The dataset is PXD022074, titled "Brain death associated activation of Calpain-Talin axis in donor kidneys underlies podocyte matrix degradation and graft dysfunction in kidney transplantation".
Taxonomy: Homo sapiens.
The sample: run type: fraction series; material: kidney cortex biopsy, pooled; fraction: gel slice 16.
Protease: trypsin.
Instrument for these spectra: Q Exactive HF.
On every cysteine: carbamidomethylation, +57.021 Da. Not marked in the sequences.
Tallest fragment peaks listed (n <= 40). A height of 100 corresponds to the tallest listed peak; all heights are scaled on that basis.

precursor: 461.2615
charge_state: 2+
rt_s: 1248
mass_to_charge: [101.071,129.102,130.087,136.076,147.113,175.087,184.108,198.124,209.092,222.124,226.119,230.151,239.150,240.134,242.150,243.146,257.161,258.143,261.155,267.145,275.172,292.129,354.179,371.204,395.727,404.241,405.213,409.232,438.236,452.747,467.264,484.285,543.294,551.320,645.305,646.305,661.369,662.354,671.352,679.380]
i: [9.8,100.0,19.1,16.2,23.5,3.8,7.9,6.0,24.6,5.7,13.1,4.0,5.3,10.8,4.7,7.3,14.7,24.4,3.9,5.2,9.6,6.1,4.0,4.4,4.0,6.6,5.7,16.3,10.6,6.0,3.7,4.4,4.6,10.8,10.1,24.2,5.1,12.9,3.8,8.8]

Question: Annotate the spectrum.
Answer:
m/z 147.11: y1
m/z 275.17: y2
m/z 438.24: y3
m/z 551.32: y4
m/z 679.38: y5
m/z 404.24: y6 2+
m/z 243.15: b2
m/z 371.20: b3
m/z 484.29: b4
m/z 129.10: y1-H2O
m/z 130.09: y1-NH3
m/z 257.16: y2-H2O
m/z 258.14: y2-NH3
m/z 662.35: y5-NH3
m/z 395.73: y6-NH3 2+
m/z 226.12: b2-NH3
m/z 354.18: b3-NH3
m/z 467.26: b4-NH3
m/z 452.75: prec-NH3 2+
m/z 242.15: internal QL
m/z 292.13: internal YQ
m/z 405.21: internal QLY
m/z 101.07: immonium Q
m/z 136.08: immonium Y

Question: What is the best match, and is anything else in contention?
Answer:
1. NKQLYQK | 99%

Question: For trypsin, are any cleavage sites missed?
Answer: Yes; the enzyme missed 1, after K2.

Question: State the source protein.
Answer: NIF3-like protein 1 (NIF3L1, Q9GZT8), residues 228 to 234.